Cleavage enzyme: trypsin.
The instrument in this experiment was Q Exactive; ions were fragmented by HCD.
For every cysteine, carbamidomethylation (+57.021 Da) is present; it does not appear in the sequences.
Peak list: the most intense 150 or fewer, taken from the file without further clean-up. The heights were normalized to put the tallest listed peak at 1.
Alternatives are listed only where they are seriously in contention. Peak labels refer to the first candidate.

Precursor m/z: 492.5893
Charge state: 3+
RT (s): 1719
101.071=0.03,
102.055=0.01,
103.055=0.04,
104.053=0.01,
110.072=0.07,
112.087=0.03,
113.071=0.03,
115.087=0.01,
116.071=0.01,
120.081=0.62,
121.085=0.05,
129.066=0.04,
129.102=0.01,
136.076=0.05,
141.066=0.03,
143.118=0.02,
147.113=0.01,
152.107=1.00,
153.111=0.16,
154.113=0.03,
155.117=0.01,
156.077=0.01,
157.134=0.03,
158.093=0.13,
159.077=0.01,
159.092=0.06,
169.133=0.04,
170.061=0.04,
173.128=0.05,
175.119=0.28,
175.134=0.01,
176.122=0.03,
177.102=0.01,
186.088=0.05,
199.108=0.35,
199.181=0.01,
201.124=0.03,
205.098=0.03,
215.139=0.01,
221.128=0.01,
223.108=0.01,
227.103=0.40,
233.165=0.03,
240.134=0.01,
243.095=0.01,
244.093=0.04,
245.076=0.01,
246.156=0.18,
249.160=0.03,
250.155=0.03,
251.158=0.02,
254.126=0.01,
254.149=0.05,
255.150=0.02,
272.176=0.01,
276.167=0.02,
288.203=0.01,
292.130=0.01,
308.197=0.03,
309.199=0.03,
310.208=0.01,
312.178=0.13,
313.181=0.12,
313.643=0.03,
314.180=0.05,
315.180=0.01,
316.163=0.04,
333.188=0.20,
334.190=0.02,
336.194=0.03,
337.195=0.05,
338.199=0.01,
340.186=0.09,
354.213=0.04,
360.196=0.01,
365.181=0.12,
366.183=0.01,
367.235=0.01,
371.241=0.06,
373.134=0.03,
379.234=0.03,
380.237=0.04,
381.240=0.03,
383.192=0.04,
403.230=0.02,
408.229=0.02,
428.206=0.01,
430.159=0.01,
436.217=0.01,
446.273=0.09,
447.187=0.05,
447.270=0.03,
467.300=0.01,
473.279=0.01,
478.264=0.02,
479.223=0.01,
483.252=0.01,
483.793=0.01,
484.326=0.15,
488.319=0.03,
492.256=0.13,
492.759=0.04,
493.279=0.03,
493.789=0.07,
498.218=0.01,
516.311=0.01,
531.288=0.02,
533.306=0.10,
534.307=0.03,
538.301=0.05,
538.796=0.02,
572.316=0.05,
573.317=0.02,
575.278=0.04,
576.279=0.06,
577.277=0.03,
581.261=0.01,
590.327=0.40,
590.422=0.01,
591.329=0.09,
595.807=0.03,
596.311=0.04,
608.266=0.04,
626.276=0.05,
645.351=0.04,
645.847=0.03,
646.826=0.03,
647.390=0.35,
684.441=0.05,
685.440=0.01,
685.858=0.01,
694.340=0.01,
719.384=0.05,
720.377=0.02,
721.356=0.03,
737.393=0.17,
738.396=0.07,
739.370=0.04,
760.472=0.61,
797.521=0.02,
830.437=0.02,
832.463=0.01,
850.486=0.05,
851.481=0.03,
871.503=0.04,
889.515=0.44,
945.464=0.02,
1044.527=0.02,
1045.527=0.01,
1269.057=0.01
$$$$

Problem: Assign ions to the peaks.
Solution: y1 +R 175.119, y2 +T 276.167, y3 +G 333.188, y4 +I 446.273, y5 +S 533.306, y6 +G 590.327, y7 +F 737.393, y8 +L 850.486, b2 +AG 129.066, b3 +D 244.093, b4 +E 373.134, b5 +G 430.159, b6 +K(+68.03) 626.276, b6²⁺ 313.643, b7 +L 739.370, y1-NH3 158.093, y3-H2O 315.180, y3-NH3 316.163, y6-H2O 572.316, y7-H2O 719.384, y7-H2O²⁺ 360.196, y8-H2O 832.463, b6-H2O 608.266, b7-H2O 721.356, a2 101.071, internal FGS 292.130, internal EGK(+68.03)-H2O 365.181, internal GK(+68.03)L 367.235, internal EGK(+68.03) 383.192, internal DEGK(+68.03) 498.218, immonium E 102.055, immonium R-NH3 112.087, immonium F 120.081, immonium F 13C 121.085, y1 13C 176.122, y3 13C 334.190, internal EGK(+68.03)-H2O 13C 366.183, y5 13C 534.307, y6-H2O 13C 573.317, y6 13C 591.329, y7 13C 738.396

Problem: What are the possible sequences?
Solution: AGDEGK(+68.03)LFGSIGTR (confident, 99%)

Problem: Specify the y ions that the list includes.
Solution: y1, y2, y3, y4, y5, y6, y7 and y8.

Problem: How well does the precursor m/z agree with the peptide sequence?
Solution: Since the calculated m/z is 492.5878, the error works out to +3.0 ppm.